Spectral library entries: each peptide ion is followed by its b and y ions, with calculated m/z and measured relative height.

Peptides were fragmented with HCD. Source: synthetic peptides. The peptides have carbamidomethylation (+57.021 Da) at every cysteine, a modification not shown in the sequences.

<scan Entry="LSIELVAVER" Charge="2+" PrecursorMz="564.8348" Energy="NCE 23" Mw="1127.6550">
<mz_array>175.119 201.123 304.162 314.207 343.713 403.230 408.235 443.250 464.777 474.267 508.293 556.334 573.336 655.403 686.420 726.440 815.462 825.508 928.546 954.551 1015.578</mz_array>
<intensity_array>5 35 15 7 1 27 2 42 64 83 5 34 100 18 81 9 97 4 47 2 29</intensity_array>
<ann>"y1" "b2" "y2" "b3" "y6²⁺" "y3" "y7²⁺" "b4" "y8²⁺" "y4" "y9²⁺" "b5" "y5" "b6" "y6" "b7" "y7" "b8" "y8" "b9" "y9"</ann>
</scan>

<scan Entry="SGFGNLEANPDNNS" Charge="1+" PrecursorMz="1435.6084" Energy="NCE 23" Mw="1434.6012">
<mz_array>334.136 546.215 576.278 660.258 705.320 731.295 776.357 860.338 890.400 973.422 987.453 1087.465 1102.480 1144.487 1216.523 1291.555 1330.566</mz_array>
<intensity_array>1 67 5 60 8 29 16 18 100 9 3 3 14 8 14 5 21</intensity_array>
<ann>"y3" "y5" "b6" "y6" "b7" "y7" "b8" "y8" "b9" "y9" "b10" "y10" "b11" "y11" "b12" "y12" "b13"</ann>
</scan>

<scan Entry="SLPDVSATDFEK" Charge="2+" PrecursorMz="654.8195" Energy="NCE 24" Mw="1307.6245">
<mz_array>147.113 201.123 276.155 298.176 399.187 413.203 423.224 448.722 512.271 538.251 554.761 599.304 611.304 639.298 670.341 710.336 771.388 797.368 886.415 896.436 1011.463 1108.516</mz_array>
<intensity_array>1 4 1 1 1 1 1 1 1 1 100 1 1 1 1 2 1 6 1 3 2 10</intensity_array>
<ann>"y1" "b2" "y2" "b3" "y7²⁺" "b4" "y3" "y8²⁺" "b5" "y4" "y10²⁺" "b6" "y11²⁺" "y5" "b7" "y6" "b8" "y7" "b9" "y8" "y9" "y10"</ann>
</scan>

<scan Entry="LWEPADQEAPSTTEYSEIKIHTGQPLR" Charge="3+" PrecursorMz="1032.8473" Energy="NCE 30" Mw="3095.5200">
<mz_array>175.119 300.171 385.256 429.213 570.336 671.383 689.894 771.425 808.442 835.947 921.526 936.994 980.510 1029.037 1040.468 1049.621 1064.555 1129.077 1162.705 1193.106 1250.619 1286.138 1334.664 1378.780 1399.186 1541.844</mz_array>
<intensity_array>18 60 14 8 14 22 7 6 55 7 32 8 14 100 6 23 46 16 7 16 18 8 40 17 6 10</intensity_array>
<ann>"y1" "b2" "y3" "b3" "y5" "y6" "y12²⁺" "y13²⁺" "y7" "y14²⁺" "y8" "y16²⁺" "y17²⁺" "y18²⁺" "b9" "y9" "y19²⁺" "y20²⁺" "y10" "y21²⁺" "y22²⁺" "y23²⁺" "y24²⁺" "y12" "y25²⁺" "y13"</ann>
</scan>

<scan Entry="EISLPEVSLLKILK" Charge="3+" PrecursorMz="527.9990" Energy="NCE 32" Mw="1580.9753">
<mz_array>147.113 243.134 251.192 260.197 307.734 330.166 364.276 373.281 407.792 443.250 457.326 501.376 521.847 540.303 570.374 614.460 626.916 669.345 670.432 727.544 814.576 913.644 1042.687 1139.740</mz_array>
<intensity_array>5 3 1 4 1 1 1 2 1 1 2 4 3 1 100 5 3 1 3 3 13 15 6 5</intensity_array>
<ann>"y1" "b2" "y4²⁺" "y2" "y5²⁺" "b3" "y6²⁺" "y3" "y7²⁺" "b4" "y8²⁺" "y4" "y9²⁺" "b5" "y10²⁺" "y5" "y11²⁺" "b6" "y12²⁺" "y6" "y7" "y8" "y9" "y10"</ann>
</scan>

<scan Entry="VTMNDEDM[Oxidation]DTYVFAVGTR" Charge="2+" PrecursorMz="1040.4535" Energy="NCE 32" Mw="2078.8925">
<mz_array>175.119 201.123 276.167 333.188 432.257 503.294 561.234 650.362 749.430 912.494 1013.541 1128.568 1275.604 1390.631 1519.673</mz_array>
<intensity_array>20 19 4 100 39 73 5 80 37 37 38 24 7 13 7</intensity_array>
<ann>"y1" "b2" "y2" "y3" "y4" "y5" "b5" "y6" "y7" "y8" "y9" "y10" "y11" "y12" "y13"</ann>
</scan>